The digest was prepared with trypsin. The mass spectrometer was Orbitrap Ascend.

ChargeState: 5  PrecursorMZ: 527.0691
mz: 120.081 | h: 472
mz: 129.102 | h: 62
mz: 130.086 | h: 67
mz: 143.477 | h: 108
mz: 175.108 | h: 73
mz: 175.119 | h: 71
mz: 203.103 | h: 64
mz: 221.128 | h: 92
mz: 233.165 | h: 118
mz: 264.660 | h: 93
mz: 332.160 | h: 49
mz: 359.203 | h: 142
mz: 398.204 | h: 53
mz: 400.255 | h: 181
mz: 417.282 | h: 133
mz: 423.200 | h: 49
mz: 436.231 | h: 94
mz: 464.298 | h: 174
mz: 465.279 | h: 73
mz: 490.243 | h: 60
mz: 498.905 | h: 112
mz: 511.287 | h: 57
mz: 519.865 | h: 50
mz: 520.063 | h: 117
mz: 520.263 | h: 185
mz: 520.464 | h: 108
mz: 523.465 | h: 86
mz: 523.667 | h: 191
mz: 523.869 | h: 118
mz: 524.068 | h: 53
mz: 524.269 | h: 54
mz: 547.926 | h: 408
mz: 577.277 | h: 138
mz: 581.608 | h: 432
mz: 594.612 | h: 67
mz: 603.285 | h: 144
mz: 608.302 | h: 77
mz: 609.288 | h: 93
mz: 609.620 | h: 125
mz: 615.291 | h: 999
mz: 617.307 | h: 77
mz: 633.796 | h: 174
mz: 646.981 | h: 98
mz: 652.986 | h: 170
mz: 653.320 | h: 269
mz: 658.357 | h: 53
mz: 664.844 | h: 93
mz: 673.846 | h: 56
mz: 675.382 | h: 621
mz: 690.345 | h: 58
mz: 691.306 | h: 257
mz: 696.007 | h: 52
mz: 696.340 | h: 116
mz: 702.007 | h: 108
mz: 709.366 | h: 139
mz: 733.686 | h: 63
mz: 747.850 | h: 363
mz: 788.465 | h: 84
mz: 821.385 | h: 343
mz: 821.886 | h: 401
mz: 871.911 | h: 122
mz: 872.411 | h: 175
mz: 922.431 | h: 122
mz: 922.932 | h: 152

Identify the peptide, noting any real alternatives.
KSAIQFLTTFLDNNRHGHDFNR
Probability correct: 99%

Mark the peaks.
mz,ion
615.29,y15+++
675.38,b6
120.08,Imm-F
581.61,y14+++
547.93,y13+++
821.89,y13++ isotope
747.85,y12++
821.39,y13++
653.32,y16+++ isotope
691.31,y11++
523.67,precursor-NH3^5
400.26,b4
872.41,y14++ isotope
633.80,y10++
652.99,y16+++
922.93,y15++ isotope
871.91,y14++
922.43,y15++
523.87,precursor-NH3^5 isotope
498.91,y12+++
702.01,y17+++
436.23,y3
264.66,b5++
523.47,precursor-H2O^5
788.47,b7
175.11,internal TT-CO
175.12,y1
203.10,internal TT
511.29,b5-NH3
524.27,precursor-NH3^5 3rd isotope
524.07,precursor-NH3^5 2nd isotope
658.36,b6-NH3

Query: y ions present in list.
y1, y3, y10, y11, y12, y13, y14, y15, y16 and y17.

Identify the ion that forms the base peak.
Ion y15+++ is the peak at m/z 615.291: the last 15 residues (TTFLDNNRHGHDFNR), charge 3+.

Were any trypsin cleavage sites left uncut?
Missed after K1 and R15; count 2.

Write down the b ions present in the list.
b4, b5, b6 and b7.